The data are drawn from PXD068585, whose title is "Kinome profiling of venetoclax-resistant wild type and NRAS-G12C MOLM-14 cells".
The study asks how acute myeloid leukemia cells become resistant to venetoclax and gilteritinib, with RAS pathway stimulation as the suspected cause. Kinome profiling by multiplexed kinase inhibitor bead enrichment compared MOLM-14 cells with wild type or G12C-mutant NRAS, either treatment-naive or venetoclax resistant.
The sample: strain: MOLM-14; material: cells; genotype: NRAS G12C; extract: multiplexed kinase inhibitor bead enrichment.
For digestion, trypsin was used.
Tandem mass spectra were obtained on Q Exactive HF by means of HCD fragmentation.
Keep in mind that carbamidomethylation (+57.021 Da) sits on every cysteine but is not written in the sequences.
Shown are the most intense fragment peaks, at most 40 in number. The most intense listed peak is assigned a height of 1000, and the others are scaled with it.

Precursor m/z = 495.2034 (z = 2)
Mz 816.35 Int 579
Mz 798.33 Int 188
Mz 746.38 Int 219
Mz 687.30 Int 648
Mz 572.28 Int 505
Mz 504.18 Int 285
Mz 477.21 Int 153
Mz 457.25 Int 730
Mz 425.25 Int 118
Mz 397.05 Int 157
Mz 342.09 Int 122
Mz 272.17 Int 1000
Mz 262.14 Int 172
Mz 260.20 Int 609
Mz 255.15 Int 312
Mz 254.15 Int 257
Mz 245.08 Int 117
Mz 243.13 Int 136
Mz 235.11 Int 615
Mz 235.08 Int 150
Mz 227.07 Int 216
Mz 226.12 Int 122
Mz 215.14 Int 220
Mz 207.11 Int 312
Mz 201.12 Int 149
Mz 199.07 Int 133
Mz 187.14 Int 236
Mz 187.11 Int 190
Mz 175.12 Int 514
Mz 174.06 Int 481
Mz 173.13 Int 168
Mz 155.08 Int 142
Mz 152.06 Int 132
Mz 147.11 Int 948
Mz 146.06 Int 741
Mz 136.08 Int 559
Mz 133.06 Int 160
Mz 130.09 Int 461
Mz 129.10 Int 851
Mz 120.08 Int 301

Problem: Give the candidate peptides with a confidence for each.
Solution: [+42.0106]-MEDDGQPR
ID confidence: 0.99

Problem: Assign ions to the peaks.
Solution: y1 175.12; y2 272.17; y4 457.25; y5 572.28; y6 687.30; y7 816.35; b1 174.06; y2-NH3 255.15; y7-H2O 798.33; a1 146.06; internal-QP 226.12; internal-ED-H2O 227.07; internal-ED 245.08